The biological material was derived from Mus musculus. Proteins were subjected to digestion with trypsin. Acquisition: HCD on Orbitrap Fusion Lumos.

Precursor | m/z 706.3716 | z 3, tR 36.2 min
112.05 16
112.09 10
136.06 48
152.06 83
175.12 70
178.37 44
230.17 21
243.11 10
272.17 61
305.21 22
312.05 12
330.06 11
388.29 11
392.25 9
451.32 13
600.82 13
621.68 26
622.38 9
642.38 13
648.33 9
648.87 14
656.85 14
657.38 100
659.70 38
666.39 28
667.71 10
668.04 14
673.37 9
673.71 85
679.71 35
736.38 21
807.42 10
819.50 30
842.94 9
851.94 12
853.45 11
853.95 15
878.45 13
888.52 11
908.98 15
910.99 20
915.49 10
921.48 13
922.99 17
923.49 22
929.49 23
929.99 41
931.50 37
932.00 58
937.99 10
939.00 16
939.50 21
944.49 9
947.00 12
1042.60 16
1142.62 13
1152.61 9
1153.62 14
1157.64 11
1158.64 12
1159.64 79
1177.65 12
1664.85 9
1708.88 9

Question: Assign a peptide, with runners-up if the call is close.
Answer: [TMTpro]-SGSAEAAPRS[Phospho]PK[TMTpro]DR (prob. 99%)

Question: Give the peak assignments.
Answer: 175.12: y1, 819.50: y4, 392.25: b1, 736.38: b5, 807.42: b6, 878.45: b7, 888.52: y5-H3PO4, 642.38: y9-H3PO4^2, 600.82: b10-H3PO4^2, 673.71: prec-H3PO4^3, 112.09: Imm-R-NH3, 305.21: whole tag